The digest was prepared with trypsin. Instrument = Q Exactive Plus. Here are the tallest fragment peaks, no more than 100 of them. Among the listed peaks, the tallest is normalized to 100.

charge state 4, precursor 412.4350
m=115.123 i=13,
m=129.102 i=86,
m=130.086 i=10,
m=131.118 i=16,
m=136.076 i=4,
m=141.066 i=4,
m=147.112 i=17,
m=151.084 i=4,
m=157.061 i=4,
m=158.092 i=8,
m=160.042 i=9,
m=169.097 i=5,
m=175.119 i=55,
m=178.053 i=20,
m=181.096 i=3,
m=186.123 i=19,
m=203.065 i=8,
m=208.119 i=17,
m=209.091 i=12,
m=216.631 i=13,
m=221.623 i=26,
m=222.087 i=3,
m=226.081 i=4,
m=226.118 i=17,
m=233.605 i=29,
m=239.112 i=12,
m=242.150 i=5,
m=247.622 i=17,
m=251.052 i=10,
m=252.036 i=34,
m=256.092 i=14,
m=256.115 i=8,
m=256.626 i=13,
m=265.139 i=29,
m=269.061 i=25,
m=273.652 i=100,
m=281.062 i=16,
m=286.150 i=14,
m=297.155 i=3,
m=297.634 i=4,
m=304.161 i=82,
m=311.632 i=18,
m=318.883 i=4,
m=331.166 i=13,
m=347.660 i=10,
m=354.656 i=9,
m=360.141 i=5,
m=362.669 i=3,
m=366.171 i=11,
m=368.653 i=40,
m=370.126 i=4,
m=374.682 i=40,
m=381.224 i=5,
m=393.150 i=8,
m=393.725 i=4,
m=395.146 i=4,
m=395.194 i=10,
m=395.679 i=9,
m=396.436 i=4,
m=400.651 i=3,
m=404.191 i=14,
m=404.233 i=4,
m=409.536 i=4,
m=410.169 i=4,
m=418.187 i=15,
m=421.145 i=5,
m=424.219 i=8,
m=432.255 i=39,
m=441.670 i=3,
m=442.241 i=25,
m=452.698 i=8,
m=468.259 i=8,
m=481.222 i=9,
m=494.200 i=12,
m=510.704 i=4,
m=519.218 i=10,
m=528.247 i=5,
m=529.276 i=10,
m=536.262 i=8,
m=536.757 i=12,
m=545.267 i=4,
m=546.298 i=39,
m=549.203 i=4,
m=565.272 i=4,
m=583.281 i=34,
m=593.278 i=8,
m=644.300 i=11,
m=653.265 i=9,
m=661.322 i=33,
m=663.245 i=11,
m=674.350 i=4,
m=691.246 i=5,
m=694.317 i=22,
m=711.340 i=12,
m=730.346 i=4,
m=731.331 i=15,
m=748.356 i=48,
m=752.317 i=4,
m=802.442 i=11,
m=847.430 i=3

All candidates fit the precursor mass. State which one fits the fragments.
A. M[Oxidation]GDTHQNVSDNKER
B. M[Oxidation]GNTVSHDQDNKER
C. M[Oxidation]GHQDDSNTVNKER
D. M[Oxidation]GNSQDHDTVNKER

The peptide is M[Oxidation]GDTHQNVSDNKER (A). Matched b and y ion counts: 15 for A, 10 for B, 6 for C and 6 for D.

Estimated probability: 98%
Identified fragments: y_1 at 175.119, y_2 at 304.161, y_3 at 432.255, y_3²⁺ at 216.631, y_4 at 546.298, y_4²⁺ at 273.652, y_5 at 661.322, y_5²⁺ at 331.166, y_6 at 748.356, y_6²⁺ at 374.682, y_7 at 847.430, y_7²⁺ at 424.219, y_9²⁺ at 545.267, y_10³⁺ at 409.536, b_7²⁺ at 400.651, y_1-NH3 at 158.092, y_2-H2O at 286.150, y_3-NH3²⁺ at 208.119, y_4-NH3 at 529.276, y_4-NH3²⁺ at 265.139, y_5-NH3 at 644.300, y_6-H2O at 730.346, y_6-NH3 at 731.331, y_6-NH3²⁺ at 366.171, y_9-H2O²⁺ at 536.262, y_9-NH3²⁺ at 536.757, b_2-CH4SO at 141.066, b_3-CH4SO at 256.092, b_5-CH4SO at 494.200, b_8-NH3²⁺ at 441.670, precursor-CH4SO⁴⁺ at 396.436, SD internal at 203.065, TH internal at 239.112